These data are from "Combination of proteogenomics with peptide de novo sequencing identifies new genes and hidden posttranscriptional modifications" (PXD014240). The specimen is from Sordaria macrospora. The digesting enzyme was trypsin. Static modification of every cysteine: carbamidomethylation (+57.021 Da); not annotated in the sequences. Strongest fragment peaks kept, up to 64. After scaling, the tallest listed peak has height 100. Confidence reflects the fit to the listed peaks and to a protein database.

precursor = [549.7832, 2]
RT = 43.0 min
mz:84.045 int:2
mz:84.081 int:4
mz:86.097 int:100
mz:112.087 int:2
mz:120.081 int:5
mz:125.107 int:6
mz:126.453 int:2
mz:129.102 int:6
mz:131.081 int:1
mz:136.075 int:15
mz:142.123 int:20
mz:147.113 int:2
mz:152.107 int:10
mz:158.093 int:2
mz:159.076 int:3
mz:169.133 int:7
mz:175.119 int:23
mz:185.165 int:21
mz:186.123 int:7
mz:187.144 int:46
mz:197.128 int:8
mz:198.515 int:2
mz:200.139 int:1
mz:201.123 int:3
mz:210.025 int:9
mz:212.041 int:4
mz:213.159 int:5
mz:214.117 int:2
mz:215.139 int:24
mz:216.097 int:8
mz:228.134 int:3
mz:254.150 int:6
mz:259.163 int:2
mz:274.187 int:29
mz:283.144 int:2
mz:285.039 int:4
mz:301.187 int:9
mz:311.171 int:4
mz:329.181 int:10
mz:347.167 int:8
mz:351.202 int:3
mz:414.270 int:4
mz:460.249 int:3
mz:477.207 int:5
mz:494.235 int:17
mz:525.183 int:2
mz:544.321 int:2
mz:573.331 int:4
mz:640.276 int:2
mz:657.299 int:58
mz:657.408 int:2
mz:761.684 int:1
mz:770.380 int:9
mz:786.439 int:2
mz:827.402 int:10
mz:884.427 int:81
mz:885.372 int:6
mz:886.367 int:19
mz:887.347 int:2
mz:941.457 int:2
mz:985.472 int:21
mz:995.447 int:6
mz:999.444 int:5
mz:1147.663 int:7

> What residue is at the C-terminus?
Arginine (R)

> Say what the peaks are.
175.12: y1, 347.17: y3, 494.24: y4, 657.30: y5, 770.38: y6, 827.40: y7, 884.43: y8, 985.47: y9, 215.14: b2, 329.18: b4, 158.09: y1-NH3, 477.21: y4-NH3, 640.28: y5-NH3, 197.13: b2-H2O, 254.15: b3-H2O, 311.17: b4-H2O, 187.14: a2, 301.19: a4, 131.08: int. TG-CO, 159.08: int. TG, 216.10: int. TGG, 228.13: int. GGI, 86.10: immonium L/I, 112.09: immonium R-NH3, 120.08: immonium F, 136.08: immonium Y

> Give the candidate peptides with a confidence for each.
LTGGIYFGDR
Confidence: secure, 99%

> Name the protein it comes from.
3-isopropylmalate dehydrogenase (LEU1, Q6TWC4), residues 139 to 148 (not unique: other genes encoding it, 1).

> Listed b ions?
b2 and b4.

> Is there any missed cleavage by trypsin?
There are none.